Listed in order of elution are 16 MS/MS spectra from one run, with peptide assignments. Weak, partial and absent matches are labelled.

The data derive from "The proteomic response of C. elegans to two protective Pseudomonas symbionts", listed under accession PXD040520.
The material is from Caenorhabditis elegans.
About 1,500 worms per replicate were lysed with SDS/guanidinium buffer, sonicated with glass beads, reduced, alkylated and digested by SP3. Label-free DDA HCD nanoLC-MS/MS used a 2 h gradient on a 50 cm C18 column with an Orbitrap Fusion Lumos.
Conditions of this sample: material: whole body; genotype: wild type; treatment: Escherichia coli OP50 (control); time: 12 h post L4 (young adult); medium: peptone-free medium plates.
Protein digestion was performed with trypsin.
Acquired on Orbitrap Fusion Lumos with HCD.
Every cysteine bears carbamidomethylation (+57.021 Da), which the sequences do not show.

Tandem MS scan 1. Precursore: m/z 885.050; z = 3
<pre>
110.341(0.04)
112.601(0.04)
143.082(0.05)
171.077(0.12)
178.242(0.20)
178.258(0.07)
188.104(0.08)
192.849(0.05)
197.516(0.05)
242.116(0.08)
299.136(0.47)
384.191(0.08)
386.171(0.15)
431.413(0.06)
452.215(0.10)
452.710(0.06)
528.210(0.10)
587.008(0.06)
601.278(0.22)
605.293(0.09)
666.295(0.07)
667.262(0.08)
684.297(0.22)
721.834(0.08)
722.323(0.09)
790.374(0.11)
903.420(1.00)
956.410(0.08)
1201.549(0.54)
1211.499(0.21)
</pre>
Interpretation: unidentified

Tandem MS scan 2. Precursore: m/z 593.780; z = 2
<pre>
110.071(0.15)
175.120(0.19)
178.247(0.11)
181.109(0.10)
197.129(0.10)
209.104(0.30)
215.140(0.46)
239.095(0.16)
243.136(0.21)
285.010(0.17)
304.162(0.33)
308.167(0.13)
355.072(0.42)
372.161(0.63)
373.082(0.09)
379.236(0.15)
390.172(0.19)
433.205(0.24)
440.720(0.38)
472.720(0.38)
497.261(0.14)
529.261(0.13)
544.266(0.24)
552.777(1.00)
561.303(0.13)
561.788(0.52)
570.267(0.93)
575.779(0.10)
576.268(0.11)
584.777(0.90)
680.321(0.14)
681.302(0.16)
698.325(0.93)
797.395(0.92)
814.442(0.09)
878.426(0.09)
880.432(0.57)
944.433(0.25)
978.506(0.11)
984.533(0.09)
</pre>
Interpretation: unknown

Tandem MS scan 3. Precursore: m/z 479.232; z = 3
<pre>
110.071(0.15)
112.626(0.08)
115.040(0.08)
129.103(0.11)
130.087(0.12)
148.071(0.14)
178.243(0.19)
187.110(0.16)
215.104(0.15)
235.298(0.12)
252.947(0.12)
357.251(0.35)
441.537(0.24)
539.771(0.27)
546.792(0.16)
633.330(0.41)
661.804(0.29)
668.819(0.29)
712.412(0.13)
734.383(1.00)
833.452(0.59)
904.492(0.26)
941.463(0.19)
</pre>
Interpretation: unidentified

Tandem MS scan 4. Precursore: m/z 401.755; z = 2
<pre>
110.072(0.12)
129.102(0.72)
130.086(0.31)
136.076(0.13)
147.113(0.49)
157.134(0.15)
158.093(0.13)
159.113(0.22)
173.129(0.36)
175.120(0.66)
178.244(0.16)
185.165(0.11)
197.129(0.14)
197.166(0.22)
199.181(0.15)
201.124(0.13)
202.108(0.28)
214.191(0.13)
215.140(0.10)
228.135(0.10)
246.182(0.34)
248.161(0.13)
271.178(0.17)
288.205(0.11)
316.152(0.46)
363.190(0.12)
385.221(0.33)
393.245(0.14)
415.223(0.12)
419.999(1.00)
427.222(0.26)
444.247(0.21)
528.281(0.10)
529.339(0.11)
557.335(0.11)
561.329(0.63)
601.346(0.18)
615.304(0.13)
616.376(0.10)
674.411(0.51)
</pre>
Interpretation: KISDIVK
Match confidence: highly likely, 85%
Other candidates: none of these (less likely, 15%)
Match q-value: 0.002
Source protein: Aspartate aminotransferase (got-2.2, Q17994)
Location: 212-218
Residues the ladder does not order: S3-D4
Peak annotations: y1 at 147.113; y2 at 246.182; y5 at 561.329; y6 at 674.411; b4 at 444.247; b5 at 557.335; y1-H2O at 129.102; y1-NH3 at 130.086; b4-NH3 at 427.222; a2 at 214.191; a5 at 529.339; prec-NH3++ at 393.245; internal-ISD at 316.152; internal-SDIV at 415.223

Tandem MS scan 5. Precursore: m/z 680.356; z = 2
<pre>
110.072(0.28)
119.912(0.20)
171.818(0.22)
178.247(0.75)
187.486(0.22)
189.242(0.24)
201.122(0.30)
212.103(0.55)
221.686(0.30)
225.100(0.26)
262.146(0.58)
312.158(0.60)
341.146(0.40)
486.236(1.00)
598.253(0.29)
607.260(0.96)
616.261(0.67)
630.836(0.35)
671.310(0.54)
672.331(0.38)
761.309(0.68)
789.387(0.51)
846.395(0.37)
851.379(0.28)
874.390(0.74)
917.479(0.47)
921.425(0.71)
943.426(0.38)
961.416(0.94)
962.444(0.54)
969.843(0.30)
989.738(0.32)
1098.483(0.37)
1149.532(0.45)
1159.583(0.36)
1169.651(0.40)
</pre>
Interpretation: no confident match

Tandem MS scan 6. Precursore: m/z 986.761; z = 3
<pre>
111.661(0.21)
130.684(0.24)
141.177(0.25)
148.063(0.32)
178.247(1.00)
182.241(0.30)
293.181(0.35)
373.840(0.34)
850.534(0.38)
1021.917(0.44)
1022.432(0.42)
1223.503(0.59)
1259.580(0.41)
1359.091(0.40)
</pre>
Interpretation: IQATVSCGVSIGNQCCHQSCSGTYQR
Match confidence: about even, 55%
Other candidates: none of these (about even, 45%)
Peak annotations: y10 at 1223.503; y17++ at 1021.917; y24++ at 1359.091

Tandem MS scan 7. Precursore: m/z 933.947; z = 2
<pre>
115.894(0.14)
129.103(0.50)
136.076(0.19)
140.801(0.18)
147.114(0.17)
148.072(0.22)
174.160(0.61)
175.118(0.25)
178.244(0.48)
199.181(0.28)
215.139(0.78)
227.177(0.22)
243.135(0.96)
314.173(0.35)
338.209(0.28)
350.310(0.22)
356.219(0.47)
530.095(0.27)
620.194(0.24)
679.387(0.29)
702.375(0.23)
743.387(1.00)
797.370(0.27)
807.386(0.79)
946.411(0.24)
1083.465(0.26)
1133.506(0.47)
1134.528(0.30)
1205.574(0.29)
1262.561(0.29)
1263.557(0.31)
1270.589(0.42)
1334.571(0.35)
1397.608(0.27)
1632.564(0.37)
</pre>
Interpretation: unidentified

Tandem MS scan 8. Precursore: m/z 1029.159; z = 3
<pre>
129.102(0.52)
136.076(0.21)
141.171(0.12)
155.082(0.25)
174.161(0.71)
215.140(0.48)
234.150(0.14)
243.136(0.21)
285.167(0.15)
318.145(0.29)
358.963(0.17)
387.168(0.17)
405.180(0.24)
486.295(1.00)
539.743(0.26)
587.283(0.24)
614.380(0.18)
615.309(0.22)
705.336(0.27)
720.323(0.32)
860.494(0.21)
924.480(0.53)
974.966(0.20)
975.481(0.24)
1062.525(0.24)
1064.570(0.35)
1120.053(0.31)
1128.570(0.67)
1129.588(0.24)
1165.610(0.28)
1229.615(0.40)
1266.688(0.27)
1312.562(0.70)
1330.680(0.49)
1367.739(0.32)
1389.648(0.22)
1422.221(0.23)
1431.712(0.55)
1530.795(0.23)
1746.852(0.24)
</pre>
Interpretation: none found
Several fragments fit a peptide of similar m/z: IEPGYSSIDSSTTTDVTTTGFYM[Oxidation]KPLEK [z=3] - b2 at 243.136; y4 at 486.295; y7 at 924.480; y9 at 1128.570; y11 at 1330.680; y12 at 1431.712; y13 at 1530.795; y15 at 1746.852

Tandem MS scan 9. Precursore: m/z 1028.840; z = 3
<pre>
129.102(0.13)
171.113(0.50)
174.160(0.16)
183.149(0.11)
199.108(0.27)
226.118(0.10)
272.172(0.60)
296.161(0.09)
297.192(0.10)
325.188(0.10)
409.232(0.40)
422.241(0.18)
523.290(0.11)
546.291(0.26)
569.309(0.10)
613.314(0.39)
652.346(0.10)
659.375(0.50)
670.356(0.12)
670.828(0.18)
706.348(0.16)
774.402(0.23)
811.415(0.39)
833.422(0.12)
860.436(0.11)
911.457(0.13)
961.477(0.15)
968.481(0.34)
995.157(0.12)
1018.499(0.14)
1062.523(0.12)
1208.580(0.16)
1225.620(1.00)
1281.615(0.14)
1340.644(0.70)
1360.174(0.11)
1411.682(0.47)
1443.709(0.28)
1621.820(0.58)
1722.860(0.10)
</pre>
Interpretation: unassigned

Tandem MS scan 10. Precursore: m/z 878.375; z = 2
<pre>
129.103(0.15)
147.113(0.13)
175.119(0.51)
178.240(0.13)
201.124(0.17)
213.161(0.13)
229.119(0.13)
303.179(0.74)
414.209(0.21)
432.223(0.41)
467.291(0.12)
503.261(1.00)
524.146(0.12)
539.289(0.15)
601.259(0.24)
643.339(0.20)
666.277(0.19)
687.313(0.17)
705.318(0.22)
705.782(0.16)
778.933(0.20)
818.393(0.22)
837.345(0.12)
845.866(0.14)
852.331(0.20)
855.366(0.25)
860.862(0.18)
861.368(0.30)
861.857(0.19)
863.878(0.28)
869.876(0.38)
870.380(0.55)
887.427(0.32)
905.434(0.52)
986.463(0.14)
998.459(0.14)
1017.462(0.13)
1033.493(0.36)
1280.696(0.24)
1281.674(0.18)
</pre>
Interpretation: not identified

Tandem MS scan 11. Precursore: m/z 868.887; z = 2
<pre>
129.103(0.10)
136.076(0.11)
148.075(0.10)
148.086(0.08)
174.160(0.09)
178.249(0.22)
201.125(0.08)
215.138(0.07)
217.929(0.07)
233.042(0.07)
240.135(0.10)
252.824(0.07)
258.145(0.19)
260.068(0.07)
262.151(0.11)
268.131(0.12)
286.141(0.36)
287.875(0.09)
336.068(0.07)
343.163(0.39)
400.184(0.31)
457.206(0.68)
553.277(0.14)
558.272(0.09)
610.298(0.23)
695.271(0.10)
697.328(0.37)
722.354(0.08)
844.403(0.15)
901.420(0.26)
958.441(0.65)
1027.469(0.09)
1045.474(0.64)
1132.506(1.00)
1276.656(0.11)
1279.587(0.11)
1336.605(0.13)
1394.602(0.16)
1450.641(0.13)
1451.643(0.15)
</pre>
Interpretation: no reliable match

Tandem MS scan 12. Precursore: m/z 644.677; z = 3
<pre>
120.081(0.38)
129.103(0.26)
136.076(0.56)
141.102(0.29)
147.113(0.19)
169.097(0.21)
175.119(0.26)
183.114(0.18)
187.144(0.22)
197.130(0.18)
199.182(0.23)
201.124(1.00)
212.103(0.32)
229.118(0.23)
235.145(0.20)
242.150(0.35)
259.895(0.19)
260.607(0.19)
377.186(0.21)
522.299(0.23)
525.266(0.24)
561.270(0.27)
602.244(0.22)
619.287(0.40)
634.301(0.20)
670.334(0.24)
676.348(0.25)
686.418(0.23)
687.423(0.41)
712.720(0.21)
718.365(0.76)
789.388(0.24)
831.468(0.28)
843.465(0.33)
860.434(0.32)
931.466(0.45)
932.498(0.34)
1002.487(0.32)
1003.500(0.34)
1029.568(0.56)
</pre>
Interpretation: IQYEALIVAAAAVNQSDR
Match confidence: almost certain, 98%
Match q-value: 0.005
Source protein: Multifunctional methyltransferase subunit TRM112-like protein (C04H5.1, O45241)
Location: 49-66
Residues the ladder does not order: I1-Q2, Y3-L6, A12-V13, N14-D17
Peak annotations: y1 at 175.119; y5 at 619.287; y7 at 789.388; y8 at 860.434; y9 at 931.466; y10 at 1002.487; b2 at 242.150; b6 at 718.365; b7 at 831.468; y5-NH3 at 602.244; immonium Y at 136.076

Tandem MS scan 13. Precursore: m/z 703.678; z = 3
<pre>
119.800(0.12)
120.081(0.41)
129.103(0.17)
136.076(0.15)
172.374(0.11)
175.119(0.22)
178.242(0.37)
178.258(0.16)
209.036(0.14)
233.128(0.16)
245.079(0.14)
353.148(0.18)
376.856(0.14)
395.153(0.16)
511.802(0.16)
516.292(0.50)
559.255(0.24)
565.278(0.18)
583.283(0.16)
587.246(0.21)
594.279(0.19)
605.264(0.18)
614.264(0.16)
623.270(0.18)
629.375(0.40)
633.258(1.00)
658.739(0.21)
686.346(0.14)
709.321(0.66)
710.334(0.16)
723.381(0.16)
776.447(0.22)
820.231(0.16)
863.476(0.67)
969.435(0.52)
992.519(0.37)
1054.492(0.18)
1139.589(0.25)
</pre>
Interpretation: no confident match

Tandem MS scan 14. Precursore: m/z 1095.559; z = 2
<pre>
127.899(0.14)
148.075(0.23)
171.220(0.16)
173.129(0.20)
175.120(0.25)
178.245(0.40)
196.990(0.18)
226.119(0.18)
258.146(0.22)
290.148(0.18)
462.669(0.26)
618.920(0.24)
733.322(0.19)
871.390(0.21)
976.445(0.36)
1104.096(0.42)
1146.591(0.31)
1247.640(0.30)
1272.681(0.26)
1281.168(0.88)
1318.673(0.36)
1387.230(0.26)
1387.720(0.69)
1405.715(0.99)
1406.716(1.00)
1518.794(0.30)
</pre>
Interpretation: TVGIDDAISATGLLYSQFYR
Match confidence: highly likely, 90%
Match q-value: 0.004
Source protein: Probable ADP-dependent glucokinase (C50D2.7, Q86S40)
Location: 476-495
Residues the ladder does not order: T1-G3, I4-A7, G12-Y19
Peak annotations: y1 at 175.120; y9 at 1146.591; y10 at 1247.640; y11 at 1318.673; y12 at 1405.715; y13 at 1518.794; b3 at 258.146; y12-H2O at 1387.720; a2 at 173.129; y12 13C at 1406.716

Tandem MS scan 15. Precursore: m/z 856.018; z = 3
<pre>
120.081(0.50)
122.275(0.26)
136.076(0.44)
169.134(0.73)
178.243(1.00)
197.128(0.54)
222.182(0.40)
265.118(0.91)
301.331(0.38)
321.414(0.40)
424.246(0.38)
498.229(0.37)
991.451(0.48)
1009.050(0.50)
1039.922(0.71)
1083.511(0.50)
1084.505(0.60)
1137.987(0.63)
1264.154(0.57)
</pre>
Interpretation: none found

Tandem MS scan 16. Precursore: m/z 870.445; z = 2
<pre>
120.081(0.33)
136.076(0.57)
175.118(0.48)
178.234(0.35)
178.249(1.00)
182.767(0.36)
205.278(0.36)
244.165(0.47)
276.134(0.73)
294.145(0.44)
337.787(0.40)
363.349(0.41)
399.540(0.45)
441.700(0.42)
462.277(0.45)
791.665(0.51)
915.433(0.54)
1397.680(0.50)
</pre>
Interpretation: no confident match